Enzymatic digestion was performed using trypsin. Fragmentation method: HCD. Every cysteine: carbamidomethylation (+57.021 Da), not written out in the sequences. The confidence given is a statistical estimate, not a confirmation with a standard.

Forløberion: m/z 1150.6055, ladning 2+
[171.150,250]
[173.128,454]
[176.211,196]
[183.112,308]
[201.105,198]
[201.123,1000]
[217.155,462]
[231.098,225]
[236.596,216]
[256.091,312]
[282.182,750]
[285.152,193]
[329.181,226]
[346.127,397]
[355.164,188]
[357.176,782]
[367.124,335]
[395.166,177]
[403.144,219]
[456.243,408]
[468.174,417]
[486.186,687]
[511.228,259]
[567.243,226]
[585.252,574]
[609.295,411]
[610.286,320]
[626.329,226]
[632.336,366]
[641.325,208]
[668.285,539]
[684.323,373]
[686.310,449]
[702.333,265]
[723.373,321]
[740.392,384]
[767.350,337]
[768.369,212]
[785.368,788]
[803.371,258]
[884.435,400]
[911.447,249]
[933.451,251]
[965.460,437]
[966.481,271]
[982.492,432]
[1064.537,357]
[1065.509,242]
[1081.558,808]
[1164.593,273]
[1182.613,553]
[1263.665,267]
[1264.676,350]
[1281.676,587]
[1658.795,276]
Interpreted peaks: y2 = 217.155, b4 = 357.176, b5 = 456.243, b8 = 740.392, b10 = 911.447, b11 = 982.492, b12 = 1081.558, b13 = 1182.613, b14 = 1281.676, b7-H2O = 609.295, b7-NH3 = 610.286, b11-NH3 = 965.460, b12-NH3 = 1064.537, b13-H2O = 1164.593, b14-H2O = 1263.665, a2 = 201.123, a4 = 329.181, int TE = 231.098, int TED = 346.127, int TEDG = 403.144, b14-H2O 13C = 1264.676
Candidates, best first:
1. VEGAVGNLGNAVTVTEDGTVVTVV (good, 90%)
PTMs: none
Elemental formula: C98H166N26O37
Precursor mass error: +2.5 ppm
Bonds covered: 9 of 23
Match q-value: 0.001
Peptide ends: one end was not made by the enzyme
Residues the ladder does not order: V1-A4, G6-L8, G9-N10, T15-T22